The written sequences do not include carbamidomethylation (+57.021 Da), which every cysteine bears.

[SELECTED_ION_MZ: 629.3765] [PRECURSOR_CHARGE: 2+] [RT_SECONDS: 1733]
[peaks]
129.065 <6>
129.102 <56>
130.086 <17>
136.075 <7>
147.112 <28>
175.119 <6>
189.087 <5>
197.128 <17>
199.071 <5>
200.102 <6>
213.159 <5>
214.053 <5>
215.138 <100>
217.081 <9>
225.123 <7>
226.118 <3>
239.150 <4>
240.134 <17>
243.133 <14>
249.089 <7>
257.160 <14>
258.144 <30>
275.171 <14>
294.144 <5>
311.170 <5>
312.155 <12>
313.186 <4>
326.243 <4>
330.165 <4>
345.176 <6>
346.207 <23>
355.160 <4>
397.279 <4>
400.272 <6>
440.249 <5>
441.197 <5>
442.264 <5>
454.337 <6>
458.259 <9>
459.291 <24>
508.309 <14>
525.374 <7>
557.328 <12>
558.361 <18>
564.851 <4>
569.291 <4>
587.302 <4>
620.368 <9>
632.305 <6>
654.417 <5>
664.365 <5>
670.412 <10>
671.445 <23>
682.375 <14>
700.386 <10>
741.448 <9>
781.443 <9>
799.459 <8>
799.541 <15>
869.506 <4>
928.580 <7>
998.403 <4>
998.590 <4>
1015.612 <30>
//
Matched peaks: [(147.112, "y1 +K"), (275.171, "y2 +Q"), (346.207, "y3 +A"), (459.291, "y4 +L"), (558.361, "y5 +V"), (671.445, "y6 +L"), (799.541, "y7 +K"), (400.272, "y7²⁺"), (928.580, "y8 +E"), (1015.612, "y9 +S"), (508.309, "y9²⁺"), (564.851, "y10²⁺ +I"), (243.133, "b2 +EI"), (330.165, "b3 +S"), (587.302, "b5 +EK"), (700.386, "b6 +L"), (799.459, "b7 +V"), (129.102, "y1-H2O"), (130.086, "y1-NH3"), (257.160, "y2-H2O"), (258.144, "y2-NH3"), (442.264, "y4-NH3"), (654.417, "y6-NH3"), (998.590, "y9-NH3"), (225.123, "b2-H2O"), (312.155, "b3-H2O"), (441.197, "b4-H2O"), (569.291, "b5-H2O"), (682.375, "b6-H2O"), (781.443, "b7-H2O"), (215.138, "a2"), (620.368, "precursor-H2O²⁺"), (189.087, "internal SE-CO"), (199.071, "internal SE-H2O"), (200.102, "internal AQ"), (213.159, "internal LV"), (217.081, "internal SE"), (313.186, "internal LAQ"), (326.243, "internal LVL"), (345.176, "internal SEK"), (397.279, "internal LVLA"), (454.337, "internal KLVL"), (458.259, "internal ISEK")]
Match: EISEKLVLAQK
Certainty: very strong
PTMs: none
Calculated mass: 1256.7340 Da
Precursor error: +3.5 ppm
Matched intensity: 80%
Order not shown by the fragments: none

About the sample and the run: The sample was obtained from Homo sapiens. Sample conditions: clinical group: histologically normal; time: fetal; material: heart; extract: basic reversed-phase peptide fractionation; method: basic reversed-phase fractionation, LTQ Orbitrap Elite; fraction: 17. Proteolysis: trypsin. The method of fragmentation was HCD.